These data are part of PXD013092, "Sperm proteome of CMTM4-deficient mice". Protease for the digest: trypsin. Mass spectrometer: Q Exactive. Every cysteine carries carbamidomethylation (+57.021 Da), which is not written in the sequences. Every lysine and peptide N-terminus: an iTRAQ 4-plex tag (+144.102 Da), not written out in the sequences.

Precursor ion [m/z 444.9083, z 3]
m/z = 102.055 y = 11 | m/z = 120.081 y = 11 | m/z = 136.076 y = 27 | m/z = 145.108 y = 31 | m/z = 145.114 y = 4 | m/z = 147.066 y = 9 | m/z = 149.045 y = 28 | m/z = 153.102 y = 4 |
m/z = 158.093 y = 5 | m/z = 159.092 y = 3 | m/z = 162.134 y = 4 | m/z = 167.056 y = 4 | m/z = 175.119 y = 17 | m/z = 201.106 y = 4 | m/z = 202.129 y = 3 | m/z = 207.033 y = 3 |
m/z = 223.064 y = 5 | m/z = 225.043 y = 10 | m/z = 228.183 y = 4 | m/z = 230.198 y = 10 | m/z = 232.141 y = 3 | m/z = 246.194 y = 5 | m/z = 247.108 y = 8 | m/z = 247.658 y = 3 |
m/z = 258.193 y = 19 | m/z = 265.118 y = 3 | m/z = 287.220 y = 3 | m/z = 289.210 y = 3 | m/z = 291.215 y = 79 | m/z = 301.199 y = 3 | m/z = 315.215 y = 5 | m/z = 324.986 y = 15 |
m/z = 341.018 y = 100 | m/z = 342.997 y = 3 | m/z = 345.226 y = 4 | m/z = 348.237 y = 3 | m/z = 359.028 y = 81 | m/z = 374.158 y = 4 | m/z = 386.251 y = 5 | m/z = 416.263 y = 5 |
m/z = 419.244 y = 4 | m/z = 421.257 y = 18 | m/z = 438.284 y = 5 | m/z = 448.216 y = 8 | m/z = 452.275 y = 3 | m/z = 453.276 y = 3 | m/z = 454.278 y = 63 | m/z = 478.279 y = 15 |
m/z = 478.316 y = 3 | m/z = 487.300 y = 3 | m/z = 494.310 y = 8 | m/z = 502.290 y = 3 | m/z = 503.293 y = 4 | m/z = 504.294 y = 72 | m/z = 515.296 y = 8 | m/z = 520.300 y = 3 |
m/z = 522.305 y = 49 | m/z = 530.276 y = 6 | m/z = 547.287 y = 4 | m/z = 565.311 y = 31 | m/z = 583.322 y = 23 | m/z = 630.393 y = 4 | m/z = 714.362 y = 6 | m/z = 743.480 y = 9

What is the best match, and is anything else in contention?
IYTPMEYK [0.99]

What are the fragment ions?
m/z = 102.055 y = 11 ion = Imm-E | m/z = 120.081 y = 11 ion = n/a | m/z = 136.076 y = 27 ion = Imm-Y | m/z = 145.108 y = 31 ion = cleaved tag | m/z = 145.114 y = 4 ion = n/a | m/z = 147.066 y = 9 ion = n/a | m/z = 149.045 y = 28 ion = n/a | m/z = 153.102 y = 4 ion = n/a |
m/z = 158.093 y = 5 ion = n/a | m/z = 159.092 y = 3 ion = n/a | m/z = 162.134 y = 4 ion = n/a | m/z = 167.056 y = 4 ion = n/a | m/z = 175.119 y = 17 ion = n/a | m/z = 201.106 y = 4 ion = n/a | m/z = 202.129 y = 3 ion = n/a | m/z = 207.033 y = 3 ion = n/a |
m/z = 223.064 y = 5 ion = n/a | m/z = 225.043 y = 10 ion = n/a | m/z = 228.183 y = 4 ion = n/a | m/z = 230.198 y = 10 ion = a1 | m/z = 232.141 y = 3 ion = n/a | m/z = 246.194 y = 5 ion = n/a | m/z = 247.108 y = 8 ion = int. YT-H2O | m/z = 247.658 y = 3 ion = n/a |
m/z = 258.193 y = 19 ion = b1 | m/z = 265.118 y = 3 ion = int. YT | m/z = 287.220 y = 3 ion = n/a | m/z = 289.210 y = 3 ion = n/a | m/z = 291.215 y = 79 ion = y1 | m/z = 301.199 y = 3 ion = n/a | m/z = 315.215 y = 5 ion = n/a | m/z = 324.986 y = 15 ion = n/a |
m/z = 341.018 y = 100 ion = n/a | m/z = 342.997 y = 3 ion = n/a | m/z = 345.226 y = 4 ion = n/a | m/z = 348.237 y = 3 ion = n/a | m/z = 359.028 y = 81 ion = n/a | m/z = 374.158 y = 4 ion = n/a | m/z = 386.251 y = 5 ion = n/a | m/z = 416.263 y = 5 ion = n/a |
m/z = 419.244 y = 4 ion = n/a | m/z = 421.257 y = 18 ion = b2 | m/z = 438.284 y = 5 ion = n/a | m/z = 448.216 y = 8 ion = n/a | m/z = 452.275 y = 3 ion = n/a | m/z = 453.276 y = 3 ion = n/a | m/z = 454.278 y = 63 ion = y2 | m/z = 478.279 y = 15 ion = n/a |
m/z = 478.316 y = 3 ion = n/a | m/z = 487.300 y = 3 ion = n/a | m/z = 494.310 y = 8 ion = a3 | m/z = 502.290 y = 3 ion = n/a | m/z = 503.293 y = 4 ion = n/a | m/z = 504.294 y = 72 ion = b3-H2O | m/z = 515.296 y = 8 ion = n/a | m/z = 520.300 y = 3 ion = n/a |
m/z = 522.305 y = 49 ion = b3 | m/z = 530.276 y = 6 ion = n/a | m/z = 547.287 y = 4 ion = n/a | m/z = 565.311 y = 31 ion = y3-H2O | m/z = 583.322 y = 23 ion = y3 | m/z = 630.393 y = 4 ion = n/a | m/z = 714.362 y = 6 ion = y4 | m/z = 743.480 y = 9 ion = n/a

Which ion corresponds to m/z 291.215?
m/z 291.215 is identified as y1, representing the last residue (K), charge 1+.

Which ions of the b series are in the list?
b1, b2 and b3.

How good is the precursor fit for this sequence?
Using the theoretical m/z of 444.9086, one obtains an error of -0.6 ppm.